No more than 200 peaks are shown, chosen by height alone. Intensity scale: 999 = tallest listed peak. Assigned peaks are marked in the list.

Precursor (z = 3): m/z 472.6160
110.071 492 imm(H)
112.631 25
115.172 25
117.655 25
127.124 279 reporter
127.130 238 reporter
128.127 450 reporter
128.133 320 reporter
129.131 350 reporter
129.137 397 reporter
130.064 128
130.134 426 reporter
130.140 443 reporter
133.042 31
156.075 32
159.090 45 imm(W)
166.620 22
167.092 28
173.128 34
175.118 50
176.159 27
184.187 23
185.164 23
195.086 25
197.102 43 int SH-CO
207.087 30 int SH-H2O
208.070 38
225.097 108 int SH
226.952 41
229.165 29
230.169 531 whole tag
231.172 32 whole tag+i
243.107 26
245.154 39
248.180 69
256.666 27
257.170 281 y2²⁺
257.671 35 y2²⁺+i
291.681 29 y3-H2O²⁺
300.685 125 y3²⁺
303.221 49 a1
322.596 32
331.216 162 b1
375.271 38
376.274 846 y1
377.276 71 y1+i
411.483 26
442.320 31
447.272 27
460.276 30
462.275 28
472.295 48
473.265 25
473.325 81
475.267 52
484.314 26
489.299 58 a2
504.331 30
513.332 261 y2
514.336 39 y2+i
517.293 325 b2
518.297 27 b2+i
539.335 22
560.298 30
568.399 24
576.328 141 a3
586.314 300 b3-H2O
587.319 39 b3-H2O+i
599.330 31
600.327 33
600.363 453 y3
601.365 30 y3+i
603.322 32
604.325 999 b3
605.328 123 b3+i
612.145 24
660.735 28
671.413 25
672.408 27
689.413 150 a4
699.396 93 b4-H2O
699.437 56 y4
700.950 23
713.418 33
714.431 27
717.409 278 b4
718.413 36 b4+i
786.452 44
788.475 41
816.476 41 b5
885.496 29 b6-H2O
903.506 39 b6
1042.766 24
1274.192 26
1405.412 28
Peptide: [+229.1629]-TWSIVSHK[+229.1629]
Reliability: 99%
Could also be: none
Modifications: a TMT 6/10/11-plex tag on the N-terminus and a TMT 6/10/11-plex tag on K8 | Calculated monoisotopic mass: 1414.8338 Da | Precursor error: -5.4 ppm | Intensity explained: 84% | Bond coverage: 7 of 7 | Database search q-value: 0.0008 | Neutral mass: 1414.826 Da | Residues the ladder does not order: none

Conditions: They suggest casein labelled with tandem mass tags (TMT) and measured in four runs, possibly as a method or standard test. The protease here was trypsin. The peptide ions were fragmented by HCD.